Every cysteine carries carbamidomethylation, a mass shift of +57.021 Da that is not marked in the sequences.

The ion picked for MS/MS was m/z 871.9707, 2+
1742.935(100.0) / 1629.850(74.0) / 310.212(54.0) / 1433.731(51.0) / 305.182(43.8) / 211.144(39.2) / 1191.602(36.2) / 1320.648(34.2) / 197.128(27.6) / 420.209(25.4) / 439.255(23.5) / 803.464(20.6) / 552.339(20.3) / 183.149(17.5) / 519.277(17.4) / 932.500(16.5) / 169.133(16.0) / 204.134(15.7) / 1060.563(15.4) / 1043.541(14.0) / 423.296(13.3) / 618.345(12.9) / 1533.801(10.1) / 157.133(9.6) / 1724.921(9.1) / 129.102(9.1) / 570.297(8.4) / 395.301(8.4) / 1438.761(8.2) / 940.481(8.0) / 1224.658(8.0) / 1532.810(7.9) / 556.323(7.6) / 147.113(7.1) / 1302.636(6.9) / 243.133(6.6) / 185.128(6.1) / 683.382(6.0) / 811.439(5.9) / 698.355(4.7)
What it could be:
1. IPVLEMQEGKVVDTGK	0.99
Theoretical neutral mass: 1741.9284 Da
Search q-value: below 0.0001
Protein's organism: Nitrososphaera viennensis
Measured neutral mass: 1741.927 Da
Stretches of unproven order: G9-K10
Fragment matches: 1742.94 = parent, 1629.85 = y15, 310.21 = b3, 1433.73 = y13, 305.18 = y3, 211.14 = b2, 1191.60 = y11, 1320.65 = y12, 197.13 = internal-PV, 420.21 = y4, 439.26 = internal-PVLE, 803.46 = y8, 552.34 = b5, 183.15 = a2, 519.28 = y5, 932.50 = y9, 169.13 = internal-PV-CO, 204.13 = y2, 1060.56 = y10, 1043.54 = y10-NH3, 423.30 = b4, 618.35 = y6, 1533.80 = y14 13C, 129.10 = y1-H2O, 570.30 = internal-PVLEM, 395.30 = a4, 1438.76 = b13, 940.48 = b8, 1224.66 = b11, 1532.81 = y14, 147.11 = y1, 1302.64 = y12-H2O, 243.13 = internal-LE, 683.38 = b6, 811.44 = b7, 698.36 = internal-PVLEMQ

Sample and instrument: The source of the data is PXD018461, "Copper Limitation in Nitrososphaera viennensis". Taxon: Nitrososphaera viennensis EN76. Enzyme: trypsin. Measured on Q Exactive Plus. Processing: isotope clusters collapsed and converted to charge 1; other peaks left as measured.